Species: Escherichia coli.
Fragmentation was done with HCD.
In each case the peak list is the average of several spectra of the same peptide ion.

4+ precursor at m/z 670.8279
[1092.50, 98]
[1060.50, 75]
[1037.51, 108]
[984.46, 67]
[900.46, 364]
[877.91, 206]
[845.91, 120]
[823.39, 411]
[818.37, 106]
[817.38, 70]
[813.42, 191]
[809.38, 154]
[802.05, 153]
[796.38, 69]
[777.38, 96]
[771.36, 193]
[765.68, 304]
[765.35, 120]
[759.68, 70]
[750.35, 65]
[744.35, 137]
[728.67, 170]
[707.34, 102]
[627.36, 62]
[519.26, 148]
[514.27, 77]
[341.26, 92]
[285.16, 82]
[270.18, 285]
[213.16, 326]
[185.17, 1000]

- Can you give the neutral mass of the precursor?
  2679.282 Da, from (m/z − 1.00728) × 4.

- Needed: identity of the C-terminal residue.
  Arginine, written R.

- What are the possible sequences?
  VIGVQSENVHGM(ox)AASFHSGEITTHR (99%)

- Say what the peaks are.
  185.17 a2, 213.16 b2, 270.18 b3, 285.16 internal GVQ, 514.27 y4, 519.26 y9 2+, 627.36 y5, 728.67 y20 3+, 771.36 y21 3+, 777.38 y15-CH4SO 2+, 809.38 y15 2+, 813.42 y7, 823.39 y23 3+, 845.91 y16-CH4SO 2+, 877.91 y16 2+, 900.46 y8, 984.46 y18 2+, 1037.51 y9, 1060.50 y20-CH4SO 2+, 1092.50 y20 2+

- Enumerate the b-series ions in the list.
  b2 and b3.

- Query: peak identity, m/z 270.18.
  The ion b3 accounts for m/z 270.18: the first 3 residues (VIG), charge 1+.